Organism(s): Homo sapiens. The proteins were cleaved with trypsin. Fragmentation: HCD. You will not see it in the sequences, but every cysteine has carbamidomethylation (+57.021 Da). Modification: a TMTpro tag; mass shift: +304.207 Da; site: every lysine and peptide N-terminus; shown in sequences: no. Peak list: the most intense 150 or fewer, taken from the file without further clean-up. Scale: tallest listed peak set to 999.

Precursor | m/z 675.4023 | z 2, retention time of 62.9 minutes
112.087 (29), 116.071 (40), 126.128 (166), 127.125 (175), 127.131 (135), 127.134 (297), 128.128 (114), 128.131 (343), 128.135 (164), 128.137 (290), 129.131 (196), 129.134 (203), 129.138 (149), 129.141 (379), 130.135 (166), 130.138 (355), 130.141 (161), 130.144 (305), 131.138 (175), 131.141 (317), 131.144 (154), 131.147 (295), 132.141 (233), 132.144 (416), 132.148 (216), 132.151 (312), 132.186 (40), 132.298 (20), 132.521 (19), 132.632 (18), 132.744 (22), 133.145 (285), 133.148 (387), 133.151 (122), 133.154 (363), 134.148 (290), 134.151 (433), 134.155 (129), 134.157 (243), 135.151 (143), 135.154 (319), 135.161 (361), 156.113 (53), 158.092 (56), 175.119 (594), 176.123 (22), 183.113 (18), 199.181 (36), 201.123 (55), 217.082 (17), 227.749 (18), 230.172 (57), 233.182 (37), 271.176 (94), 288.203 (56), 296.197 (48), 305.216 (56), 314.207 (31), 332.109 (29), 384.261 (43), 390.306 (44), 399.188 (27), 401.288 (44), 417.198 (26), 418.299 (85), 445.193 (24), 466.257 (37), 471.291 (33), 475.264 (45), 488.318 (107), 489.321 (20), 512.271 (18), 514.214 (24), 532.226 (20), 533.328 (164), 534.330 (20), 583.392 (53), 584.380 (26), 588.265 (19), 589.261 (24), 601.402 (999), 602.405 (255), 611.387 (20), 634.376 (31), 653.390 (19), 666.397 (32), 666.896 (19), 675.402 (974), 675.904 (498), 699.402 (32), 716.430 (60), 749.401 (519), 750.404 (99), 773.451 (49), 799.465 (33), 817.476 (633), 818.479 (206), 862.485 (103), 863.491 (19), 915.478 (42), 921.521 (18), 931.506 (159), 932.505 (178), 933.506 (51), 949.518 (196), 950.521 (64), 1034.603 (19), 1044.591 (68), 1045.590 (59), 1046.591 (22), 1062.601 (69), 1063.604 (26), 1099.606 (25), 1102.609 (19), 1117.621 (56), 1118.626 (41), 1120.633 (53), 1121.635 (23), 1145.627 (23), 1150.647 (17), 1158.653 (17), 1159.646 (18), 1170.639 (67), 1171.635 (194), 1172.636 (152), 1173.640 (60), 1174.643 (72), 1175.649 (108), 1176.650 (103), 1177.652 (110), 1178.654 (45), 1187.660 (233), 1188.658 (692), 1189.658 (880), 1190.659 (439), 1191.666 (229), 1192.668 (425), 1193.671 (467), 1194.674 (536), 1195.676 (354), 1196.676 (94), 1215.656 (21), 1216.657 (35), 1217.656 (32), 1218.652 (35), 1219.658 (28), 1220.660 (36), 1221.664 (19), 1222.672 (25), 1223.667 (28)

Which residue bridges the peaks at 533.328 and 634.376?
Gap: 101.048 | Match: threonine (T) | Residue mass: 101.048

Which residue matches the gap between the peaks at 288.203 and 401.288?
Peak-to-peak difference 113.085; matches leucine or isoleucine (L/I), residue mass 113.084.

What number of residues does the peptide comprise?
A total of 9 residues.

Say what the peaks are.
175.119 -> y1 +R | 288.203 -> y2 +I | 401.288 -> y3 +L | 488.318 -> y4 +S | 601.402 -> y5 +I | 716.430 -> y6 +D | 817.476 -> y7 +T | 932.505 -> y8 +D | 418.299 -> b1 +L | 533.328 -> b2 +D | 634.376 -> b3 +T | 749.401 -> b4 +D | 862.485 -> b5 +I | 949.518 -> b6 +S | 1062.601 -> b7 +L | 158.092 -> y1-NH3 | 271.176 -> y2-NH3 | 384.261 -> y3-NH3 | 471.291 -> y4-NH3 | 583.392 -> y5-H2O | 584.380 -> y5-NH3 | 699.402 -> y6-NH3 | 799.465 -> y7-H2O | 915.478 -> y8-NH3 | 931.506 -> b6-H2O | 1044.591 -> b7-H2O | 390.306 -> a1 | 921.521 -> a6 | 1034.603 -> a7 | 666.397 -> precursor-H2O++ | 675.402 -> precursor++ | 183.113 -> IS-H2O internal | 201.123 -> IS internal | 217.082 -> DT internal | 296.197 -> ISL-H2O internal | 314.207 -> ISL internal | 332.109 -> DTD internal | 417.198 -> TDIS internal | 445.193 -> DTDI internal | 112.087 -> immonium R-NH3 | 305.216 -> tag ion | 126.128 -> reporter | 127.125 -> reporter | 127.131 -> reporter | 127.134 -> reporter | 128.128 -> reporter | 128.131 -> reporter | 128.135 -> reporter | 128.137 -> reporter | 129.131 -> reporter | 129.134 -> reporter | 129.138 -> reporter | 129.141 -> reporter | 130.135 -> reporter | 130.138 -> reporter | 130.141 -> reporter | 130.144 -> reporter | 131.138 -> reporter | 131.141 -> reporter | 131.144 -> reporter | 131.147 -> reporter | 132.141 -> reporter | 132.144 -> reporter | 132.148 -> reporter | 132.151 -> reporter | 133.145 -> reporter | 133.148 -> reporter | 133.151 -> reporter | 133.154 -> reporter | 134.148 -> reporter | 134.151 -> reporter | 134.155 -> reporter | 134.157 -> reporter | 135.151 -> reporter | 135.154 -> reporter | 135.161 -> reporter | 176.123 -> y1 isotope | 489.321 -> y4 isotope | 534.330 -> b2 isotope | 602.405 -> y5 isotope | 666.896 -> precursor-H2O++ isotope | 675.904 -> precursor++ isotope | 750.404 -> b4 isotope | 818.479 -> y7 isotope | 863.491 -> b5 isotope | 933.506 -> y8 isotope | 950.521 -> b6 isotope | 1045.590 -> b7-H2O isotope | 1046.591 -> b7-H2O 2nd isotope | 1063.604 -> b7 isotope

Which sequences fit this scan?
LDTDISLIR
Conf.: high

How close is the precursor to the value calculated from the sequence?
m/z calculated: 675.4016. Resulting error: +1.0 ppm.